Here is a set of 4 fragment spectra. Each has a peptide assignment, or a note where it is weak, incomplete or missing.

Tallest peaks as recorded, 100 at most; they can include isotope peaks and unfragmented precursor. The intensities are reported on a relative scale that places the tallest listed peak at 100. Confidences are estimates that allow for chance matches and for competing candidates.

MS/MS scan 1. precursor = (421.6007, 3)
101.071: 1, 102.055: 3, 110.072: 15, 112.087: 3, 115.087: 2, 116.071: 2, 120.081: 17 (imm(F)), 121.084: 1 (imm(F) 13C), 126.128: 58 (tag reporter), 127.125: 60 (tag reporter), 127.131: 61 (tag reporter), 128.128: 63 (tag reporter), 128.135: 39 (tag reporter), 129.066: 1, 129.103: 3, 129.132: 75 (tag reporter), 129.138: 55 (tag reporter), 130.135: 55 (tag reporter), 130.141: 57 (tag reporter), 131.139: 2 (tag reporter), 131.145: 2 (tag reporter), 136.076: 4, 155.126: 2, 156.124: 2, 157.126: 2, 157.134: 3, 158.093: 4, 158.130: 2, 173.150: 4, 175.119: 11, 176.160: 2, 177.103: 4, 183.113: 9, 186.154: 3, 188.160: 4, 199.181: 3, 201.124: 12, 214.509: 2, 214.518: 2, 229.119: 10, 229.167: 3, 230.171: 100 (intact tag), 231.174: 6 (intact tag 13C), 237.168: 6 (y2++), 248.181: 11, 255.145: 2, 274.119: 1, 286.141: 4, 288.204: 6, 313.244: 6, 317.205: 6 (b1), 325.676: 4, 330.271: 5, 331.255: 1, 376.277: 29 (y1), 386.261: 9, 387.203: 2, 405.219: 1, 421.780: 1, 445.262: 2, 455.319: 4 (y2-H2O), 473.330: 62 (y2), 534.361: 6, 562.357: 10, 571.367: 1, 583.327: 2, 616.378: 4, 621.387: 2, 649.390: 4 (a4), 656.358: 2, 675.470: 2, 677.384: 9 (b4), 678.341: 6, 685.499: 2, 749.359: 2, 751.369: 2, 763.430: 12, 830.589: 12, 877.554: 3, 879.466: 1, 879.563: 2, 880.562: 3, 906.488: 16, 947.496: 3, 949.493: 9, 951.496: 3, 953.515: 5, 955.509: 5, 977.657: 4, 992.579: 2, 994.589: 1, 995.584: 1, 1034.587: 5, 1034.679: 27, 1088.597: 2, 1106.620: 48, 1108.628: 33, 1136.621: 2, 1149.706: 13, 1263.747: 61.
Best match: (+229.16)-SFVNLPK(+229.16)
ID confidence: 80%
Neutral mass: 1261.780 Da

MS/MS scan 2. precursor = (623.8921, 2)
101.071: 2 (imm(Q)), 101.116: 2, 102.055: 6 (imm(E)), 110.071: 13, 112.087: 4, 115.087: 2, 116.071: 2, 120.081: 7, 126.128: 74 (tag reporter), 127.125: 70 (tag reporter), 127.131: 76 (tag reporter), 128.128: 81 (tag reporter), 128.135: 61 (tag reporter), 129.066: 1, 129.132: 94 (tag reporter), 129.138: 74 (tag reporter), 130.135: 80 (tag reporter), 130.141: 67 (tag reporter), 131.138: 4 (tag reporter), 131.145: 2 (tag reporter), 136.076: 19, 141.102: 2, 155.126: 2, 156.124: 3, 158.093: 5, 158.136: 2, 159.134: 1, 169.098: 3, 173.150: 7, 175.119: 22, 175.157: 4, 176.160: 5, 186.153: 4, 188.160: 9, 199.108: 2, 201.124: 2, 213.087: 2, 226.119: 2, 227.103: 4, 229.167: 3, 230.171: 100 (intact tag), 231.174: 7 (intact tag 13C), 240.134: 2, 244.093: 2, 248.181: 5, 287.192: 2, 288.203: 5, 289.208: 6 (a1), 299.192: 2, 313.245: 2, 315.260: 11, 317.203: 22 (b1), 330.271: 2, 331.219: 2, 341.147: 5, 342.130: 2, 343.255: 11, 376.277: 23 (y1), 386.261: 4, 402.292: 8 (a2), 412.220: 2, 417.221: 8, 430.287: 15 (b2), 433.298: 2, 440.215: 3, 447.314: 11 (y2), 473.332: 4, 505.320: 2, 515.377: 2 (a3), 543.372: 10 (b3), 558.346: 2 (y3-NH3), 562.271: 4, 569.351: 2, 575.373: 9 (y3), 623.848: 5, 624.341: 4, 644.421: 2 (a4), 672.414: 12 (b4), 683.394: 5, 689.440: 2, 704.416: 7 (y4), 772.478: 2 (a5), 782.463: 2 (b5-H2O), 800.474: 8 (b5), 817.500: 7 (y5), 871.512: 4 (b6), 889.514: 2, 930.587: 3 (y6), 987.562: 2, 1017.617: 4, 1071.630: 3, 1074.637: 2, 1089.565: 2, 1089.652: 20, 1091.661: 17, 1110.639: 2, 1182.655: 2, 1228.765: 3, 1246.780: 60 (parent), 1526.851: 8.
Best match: (+229.16)-SILEQAK(+229.16)
ID confidence: 99%
Modifications: a TMT 6/10/11-plex tag on the N-terminus and a TMT 6/10/11-plex tag on K7 | Neutral mass: 1245.770 Da | Order not fixed by the main ion series: none

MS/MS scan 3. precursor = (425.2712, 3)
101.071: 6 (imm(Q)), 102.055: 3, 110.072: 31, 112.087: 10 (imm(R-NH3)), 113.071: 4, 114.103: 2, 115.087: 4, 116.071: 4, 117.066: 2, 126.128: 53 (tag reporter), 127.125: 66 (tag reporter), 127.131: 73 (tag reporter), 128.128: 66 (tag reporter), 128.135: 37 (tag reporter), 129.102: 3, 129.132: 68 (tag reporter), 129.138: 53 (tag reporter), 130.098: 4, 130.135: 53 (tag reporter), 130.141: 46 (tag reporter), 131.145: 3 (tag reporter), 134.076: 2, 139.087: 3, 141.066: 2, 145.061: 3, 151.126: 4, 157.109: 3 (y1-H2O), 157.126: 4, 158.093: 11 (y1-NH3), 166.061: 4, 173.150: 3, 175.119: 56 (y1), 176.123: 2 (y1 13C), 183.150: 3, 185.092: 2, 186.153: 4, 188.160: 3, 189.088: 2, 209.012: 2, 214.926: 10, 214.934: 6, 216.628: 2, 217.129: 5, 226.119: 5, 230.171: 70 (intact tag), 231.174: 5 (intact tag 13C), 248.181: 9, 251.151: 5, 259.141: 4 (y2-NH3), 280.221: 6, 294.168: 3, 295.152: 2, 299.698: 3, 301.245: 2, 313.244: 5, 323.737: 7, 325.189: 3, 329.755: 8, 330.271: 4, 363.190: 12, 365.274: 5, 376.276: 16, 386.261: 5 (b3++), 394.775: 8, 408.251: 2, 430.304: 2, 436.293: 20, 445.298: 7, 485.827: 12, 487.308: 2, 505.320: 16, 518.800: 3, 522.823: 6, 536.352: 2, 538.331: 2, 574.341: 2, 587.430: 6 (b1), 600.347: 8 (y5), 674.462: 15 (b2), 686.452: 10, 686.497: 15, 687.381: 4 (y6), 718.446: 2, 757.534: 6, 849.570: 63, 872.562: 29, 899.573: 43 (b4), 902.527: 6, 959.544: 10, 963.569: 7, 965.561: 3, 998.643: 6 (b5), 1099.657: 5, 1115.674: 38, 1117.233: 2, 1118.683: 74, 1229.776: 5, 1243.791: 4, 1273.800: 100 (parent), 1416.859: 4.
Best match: (+229.16)-K(+229.16)SPQVTR
ID confidence: 98%
Modifications: a TMT 6/10/11-plex tag on the N-terminus and a TMT 6/10/11-plex tag on K1 | Protein: Serine/threonine-protein kinase VRK3 (VRK3, Q8IV63) | Neutral mass: 1272.792 Da | Order not fixed by the main ion series: none

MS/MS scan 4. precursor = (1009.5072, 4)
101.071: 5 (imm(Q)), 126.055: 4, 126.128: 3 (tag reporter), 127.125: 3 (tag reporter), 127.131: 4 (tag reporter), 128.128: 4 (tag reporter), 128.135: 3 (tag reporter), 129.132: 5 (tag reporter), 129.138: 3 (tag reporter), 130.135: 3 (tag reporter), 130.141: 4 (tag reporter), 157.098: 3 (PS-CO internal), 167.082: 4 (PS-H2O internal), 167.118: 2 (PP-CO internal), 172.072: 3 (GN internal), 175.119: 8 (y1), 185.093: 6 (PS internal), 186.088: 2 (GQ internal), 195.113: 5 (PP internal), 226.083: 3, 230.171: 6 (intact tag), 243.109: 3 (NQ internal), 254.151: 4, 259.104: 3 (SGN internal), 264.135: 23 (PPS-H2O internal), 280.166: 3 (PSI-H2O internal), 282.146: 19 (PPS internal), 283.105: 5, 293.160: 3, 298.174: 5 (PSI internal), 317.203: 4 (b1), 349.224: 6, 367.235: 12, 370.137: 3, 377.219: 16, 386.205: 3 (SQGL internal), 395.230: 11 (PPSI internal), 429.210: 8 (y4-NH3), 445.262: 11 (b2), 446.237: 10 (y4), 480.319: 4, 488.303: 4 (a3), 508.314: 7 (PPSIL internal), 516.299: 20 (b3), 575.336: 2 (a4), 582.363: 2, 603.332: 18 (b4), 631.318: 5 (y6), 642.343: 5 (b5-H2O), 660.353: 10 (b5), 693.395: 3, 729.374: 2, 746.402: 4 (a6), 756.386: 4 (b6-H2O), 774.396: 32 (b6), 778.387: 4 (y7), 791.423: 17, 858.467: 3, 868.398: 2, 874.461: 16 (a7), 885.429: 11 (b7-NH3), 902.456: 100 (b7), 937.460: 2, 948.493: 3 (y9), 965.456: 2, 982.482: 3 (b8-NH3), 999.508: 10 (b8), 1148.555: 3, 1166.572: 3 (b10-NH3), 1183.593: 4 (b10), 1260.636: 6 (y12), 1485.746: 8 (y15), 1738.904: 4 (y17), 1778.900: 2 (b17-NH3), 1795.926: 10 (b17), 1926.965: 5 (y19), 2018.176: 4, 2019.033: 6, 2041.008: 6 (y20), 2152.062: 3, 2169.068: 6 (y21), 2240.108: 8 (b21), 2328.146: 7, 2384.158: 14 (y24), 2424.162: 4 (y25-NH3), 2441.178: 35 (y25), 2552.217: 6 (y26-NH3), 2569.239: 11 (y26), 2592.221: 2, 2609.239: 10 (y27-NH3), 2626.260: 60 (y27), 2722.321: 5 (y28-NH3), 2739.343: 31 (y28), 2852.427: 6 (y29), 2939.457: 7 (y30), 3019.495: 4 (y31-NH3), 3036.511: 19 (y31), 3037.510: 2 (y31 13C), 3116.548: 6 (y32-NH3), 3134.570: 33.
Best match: (+229.16)-SQASGNQPPSILGQGGSAQNMGPRPGAPSQGLFGQPSSR
ID confidence: 99%
Modifications: a TMT 6/10/11-plex tag on the N-terminus | Protein: Nuclear receptor coactivator 5 (NCOA5, Q9HCD5) | Neutral mass: 4034.000 Da | Order not fixed by the main ion series: G16-S17, P23-R24, P25-A27, P28-Q30, G31-L32, G34-Q35, P36-S38

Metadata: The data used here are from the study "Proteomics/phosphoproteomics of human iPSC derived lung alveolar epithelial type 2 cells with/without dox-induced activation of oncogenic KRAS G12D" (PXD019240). Species: Homo sapiens. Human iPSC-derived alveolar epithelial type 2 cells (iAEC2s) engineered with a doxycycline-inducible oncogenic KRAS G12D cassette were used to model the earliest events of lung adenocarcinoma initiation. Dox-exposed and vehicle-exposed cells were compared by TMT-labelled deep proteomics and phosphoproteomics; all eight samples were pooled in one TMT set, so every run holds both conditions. enzyme=trypsin. Instrument used: Q Exactive HF-X. The software merged each recognised isotope cluster into one peak at charge 1.